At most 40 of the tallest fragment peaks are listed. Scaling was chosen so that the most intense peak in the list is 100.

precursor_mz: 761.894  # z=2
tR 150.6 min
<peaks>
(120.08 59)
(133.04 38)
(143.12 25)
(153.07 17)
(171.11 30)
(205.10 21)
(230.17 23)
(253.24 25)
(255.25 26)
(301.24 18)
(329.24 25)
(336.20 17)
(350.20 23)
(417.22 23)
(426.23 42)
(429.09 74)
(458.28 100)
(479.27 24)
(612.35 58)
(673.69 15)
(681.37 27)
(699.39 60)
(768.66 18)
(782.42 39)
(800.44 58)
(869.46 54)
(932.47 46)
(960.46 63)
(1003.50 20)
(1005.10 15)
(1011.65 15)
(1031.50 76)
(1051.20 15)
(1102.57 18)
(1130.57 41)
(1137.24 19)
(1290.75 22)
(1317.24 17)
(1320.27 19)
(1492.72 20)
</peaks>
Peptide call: [+229.1629]-VEPGSTC[+57.0215]AVFGLG
Certainty: near certain
Formula: C64[13C]4H108N15[15N]O21S; Calculated monoisotopic mass: 1521.7700 Da; Cleavages seen: 8 of 12; Peptide ends: one end was not made by the enzyme
Peaks accounted for: 329.24 -> b1 +[+229.1629]-V; 458.28 -> b2 +E; 612.35 -> b4 +PG; 699.39 -> b5 +S; 800.44 -> b6 +T; 960.46 -> b7 +C[+57.0215]; 1031.50 -> b8 +A; 1130.57 -> b9 +V; 171.11 -> y2-H2O; 681.37 -> b5-H2O; 782.42 -> b6-H2O; 301.24 -> a1; 932.47 -> a7; 1102.57 -> a9; 205.10 -> internal FG; 120.08 -> F immonium; 133.04 -> C(cam) immonium; 230.17 -> whole tag

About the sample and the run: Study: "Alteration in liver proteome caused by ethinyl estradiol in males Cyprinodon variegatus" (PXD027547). Biological source: Cyprinodon variegatus. Recorded for this sample: run type: fraction series; material: liver; sex: male; TMT mix: 5 ethinyl estradiol 100 ng/L pools and 5 solvent control (DMSO) pools; time: 7 days exposure. Enzymatic digestion was performed using trypsin. Spectra were acquired on LTQ Orbitrap Elite.